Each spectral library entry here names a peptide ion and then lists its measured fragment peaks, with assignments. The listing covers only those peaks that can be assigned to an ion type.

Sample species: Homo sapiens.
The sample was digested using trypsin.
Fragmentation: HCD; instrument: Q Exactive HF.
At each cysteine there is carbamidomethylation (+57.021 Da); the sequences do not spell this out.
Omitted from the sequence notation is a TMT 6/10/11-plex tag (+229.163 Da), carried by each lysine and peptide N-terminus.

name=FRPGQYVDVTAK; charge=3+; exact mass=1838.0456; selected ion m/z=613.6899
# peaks
[1192.631,242] b8+
[1175.604,70] b8-NH3+
[978.529,45] b6+
[961.507,60] b6-NH3+
[950.541,113] a6+
[861.525,63] y6+
[815.468,50] b5+
[798.446,258] b5-NH3+
[762.456,198] y5+
[687.868,42] b10-H2O++
[687.411,50] b4+
[670.386,103] b4-NH3+
[647.429,236] y4+
[596.819,726] b8++
[548.361,371] y3+
[539.306,58] b7++
[516.313,197] b2-NH3+
[489.772,120] b6++
[447.313,275] y2+
[408.239,93] b5++
[399.726,49] b5-NH3++
[378.165,43] YVD internal
[377.238,62] b1+
[376.276,482] y1+
[344.211,72] b4++
[283.140,88] PGQ internal
[230.170,999] tag ion
[136.076,434] imm Y
[120.081,178] imm F
[112.087,42] imm R-NH3
END
Chance of being right: 99%

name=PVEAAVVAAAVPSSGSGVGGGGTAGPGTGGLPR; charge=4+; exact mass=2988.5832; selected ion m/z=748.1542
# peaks
[1367.704,51] y17+
[1211.613,251] y15+
[1193.603,69] y15-H2O+
[1154.591,81] y14+
[1108.657,62] b10+
[1097.570,52] y13+
[1040.547,49] y12+
[1037.620,92] b9+
[983.526,39] y11+
[966.582,114] b8+
[895.545,193] b7+
[882.479,187] y10+
[811.442,380] y9+
[796.476,999] b6+
[754.420,247] y8+
[697.408,687] b5+
[657.368,77] y7+
[626.371,169] b4+
[600.347,61] y6+
[555.334,75] b3+
[499.298,110] y5+
[377.714,43] y8++
[272.172,142] y2+
[255.145,90] y2-NH3+
[242.150,45] AAV internal
[230.170,202] tag ion
[214.119,43] AAA internal
[185.092,46] PS internal
[175.119,77] y1+
[171.113,66] AV internal
[167.082,45] PS-H2O internal
[157.097,52] GV internal
[155.081,38] GP internal
[143.081,37] AA internal
[115.087,49] AA-CO internal
END
Chance of being right: 99%

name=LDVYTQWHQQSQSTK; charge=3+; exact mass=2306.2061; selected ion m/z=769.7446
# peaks
[1172.624,43] y8+
[1135.600,159] b7+
[1107.603,113] a7+
[1035.565,148] y7+
[1018.541,110] y7-NH3+
[949.520,558] b6+
[931.510,178] b6-H2O+
[921.525,138] a6+
[907.506,203] y6+
[890.478,99] y6-NH3+
[889.495,58] y6-H2O+
[821.461,208] b5+
[803.451,174] b5-H2O+
[793.466,50] a5+
[779.446,316] y5+
[761.436,33] y5-H2O+
[720.413,319] b4+
[700.863,50] b9++
[692.416,161] y4+
[675.386,57] y4-NH3+
[636.833,43] b8++
[564.356,267] y3+
[557.350,319] b3+
[529.355,46] a3+
[477.324,159] y2+
[458.281,460] b2+
[452.204,48] QWH internal
[376.275,254] y1+
[343.253,85] b1+
[324.146,86] WH internal
[315.259,63] a1+
[266.125,112] HQ internal
[230.170,644] tag ion
[230.114,63] TQ internal
[212.103,38] TQ-H2O internal
[159.092,542] imm W
[136.076,159] imm Y
[110.072,999] imm H
END
Chance of being right: 99%

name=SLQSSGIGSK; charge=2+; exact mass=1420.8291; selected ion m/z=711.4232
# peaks
[1105.642,51] y9+
[1046.569,34] b9+
[992.558,94] y8+
[975.532,57] y8-NH3+
[974.549,24] y8-H2O+
[959.536,69] b8+
[902.515,142] b7+
[874.519,104] a7+
[864.499,254] y7+
[789.431,279] b6+
[777.467,154] y6+
[771.419,40] b6-H2O+
[732.409,96] b5+
[714.399,31] b5-H2O+
[704.415,41] a5+
[702.419,42] prec-H2O++
[690.435,156] y5+
[645.378,137] b4+
[633.414,76] y4+
[627.367,22] b4-H2O+
[617.382,52] a4+
[558.345,246] b3+
[530.351,101] a3+
[520.330,379] y3+
[463.308,75] y2+
[430.286,216] b2+
[412.276,45] b2-H2O+
[402.291,154] a2+
[376.276,158] y1+
[317.202,394] b1+
[289.207,137] a1+
[230.170,999] tag ion
END
Chance of being right: 99%